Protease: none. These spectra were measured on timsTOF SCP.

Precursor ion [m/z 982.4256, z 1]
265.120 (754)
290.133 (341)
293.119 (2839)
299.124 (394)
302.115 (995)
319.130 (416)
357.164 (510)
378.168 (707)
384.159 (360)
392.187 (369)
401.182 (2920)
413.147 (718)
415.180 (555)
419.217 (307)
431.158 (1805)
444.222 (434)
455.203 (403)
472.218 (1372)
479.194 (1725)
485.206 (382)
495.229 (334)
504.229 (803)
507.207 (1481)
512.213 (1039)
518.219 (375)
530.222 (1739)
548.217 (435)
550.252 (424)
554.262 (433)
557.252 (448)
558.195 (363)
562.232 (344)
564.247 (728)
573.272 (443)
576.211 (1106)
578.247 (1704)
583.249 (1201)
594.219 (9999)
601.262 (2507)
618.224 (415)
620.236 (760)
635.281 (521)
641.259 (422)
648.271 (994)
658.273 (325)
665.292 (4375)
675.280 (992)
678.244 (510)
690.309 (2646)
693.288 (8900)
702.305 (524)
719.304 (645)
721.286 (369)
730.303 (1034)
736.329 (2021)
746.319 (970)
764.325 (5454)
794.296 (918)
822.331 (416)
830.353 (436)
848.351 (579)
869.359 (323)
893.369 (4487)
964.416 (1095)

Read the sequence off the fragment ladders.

The 1+ precursor at m/z 982.4256 corresponds to a neutral mass of 981.418 Da.

y series, read from the C-terminus, beginning at water plus a proton (19.018):
y(n) 290.133: +271.115 = maybe D + R; order not shown
y(n) 504.229: +214.096 = maybe D + V; order not shown
y(n) 690.309: +186.080 = W
The last y ion falls 292.12 short of MH+, which corresponds to maybe E + Y; order not shown

The b series is read from the N-terminus and starts from a proton (1.007):
b(n) 479.194: +478.187 = a stretch of undetermined residues
b(n) 594.219: +115.025 = D
b(n) 693.288: +99.069 = V
b(n) 764.325: +71.037 = A
b(n) 893.369: +129.044 = E
Step from the final b ion to the whole peptide (MH+ - H2O): 71.05 = A

These steps get as far as {292.12}WDVAEA, leaving the gaps open.

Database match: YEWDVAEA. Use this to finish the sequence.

- YE: calculated 292.106, observed 292.12
Peptide mass: 981.408 Da (calculated).

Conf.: very strong, 99%
Fragment assignments:
a2: 265.12
y3: 290.13
internal WD: 302.12
internal WDV: 401.18
internal EWD-H2O: 413.15
internal DVAE: 415.18
internal EWD: 431.16
internal WDVA: 472.22
b3: 479.19
y5: 504.23
internal EWDV: 530.22
b4-H2O: 576.21
b4: 594.22
a5: 665.29
b5-H2O: 675.28
y6: 690.31
b5: 693.29
a6: 736.33
b6-H2O: 746.32
b6: 764.33
b7: 893.37